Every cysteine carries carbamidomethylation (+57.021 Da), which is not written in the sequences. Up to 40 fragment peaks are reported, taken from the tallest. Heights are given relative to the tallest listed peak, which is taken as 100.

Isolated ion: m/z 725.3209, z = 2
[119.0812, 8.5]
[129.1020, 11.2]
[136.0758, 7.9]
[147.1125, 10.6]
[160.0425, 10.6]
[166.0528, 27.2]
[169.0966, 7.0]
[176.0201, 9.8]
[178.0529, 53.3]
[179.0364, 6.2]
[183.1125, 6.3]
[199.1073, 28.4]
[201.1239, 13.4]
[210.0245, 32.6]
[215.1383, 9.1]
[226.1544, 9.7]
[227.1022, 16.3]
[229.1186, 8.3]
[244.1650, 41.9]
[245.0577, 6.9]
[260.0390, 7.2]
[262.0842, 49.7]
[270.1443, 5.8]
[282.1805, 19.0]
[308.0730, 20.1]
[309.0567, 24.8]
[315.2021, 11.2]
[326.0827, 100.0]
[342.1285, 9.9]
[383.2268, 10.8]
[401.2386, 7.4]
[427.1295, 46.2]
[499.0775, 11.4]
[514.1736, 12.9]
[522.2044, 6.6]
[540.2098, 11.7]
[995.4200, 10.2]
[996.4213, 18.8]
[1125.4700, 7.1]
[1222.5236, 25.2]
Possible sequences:
#1 IDPEDGDTEYAPK	highly likely, 90%
Modifications: none
Backbone bonds with an ion: 4 of 12
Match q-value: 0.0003
Stretches of unproven order: I1-D2, P3-Y10
Labelled peaks: 147.1125 -> y1; 244.1650 -> y2; 315.2021 -> y3; 229.1186 -> b2; 129.1020 -> y1-H2O; 226.1544 -> y2-H2O; 201.1239 -> a2; 136.0758 -> imm. Y

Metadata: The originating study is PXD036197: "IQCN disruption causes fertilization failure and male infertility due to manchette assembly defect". Sample: Mus musculus. Experimental condition: strain: C57BL/6J; material: testis; time: 8 weeks of age; extract: calmodulin immunoprecipitation eluate. Peptides were generated by digestion with trypsin. What were the spectra measured on? Q Exactive HF. Multiply charged fragments may be listed at their singly charged m/z, since the data were charge-deconvoluted.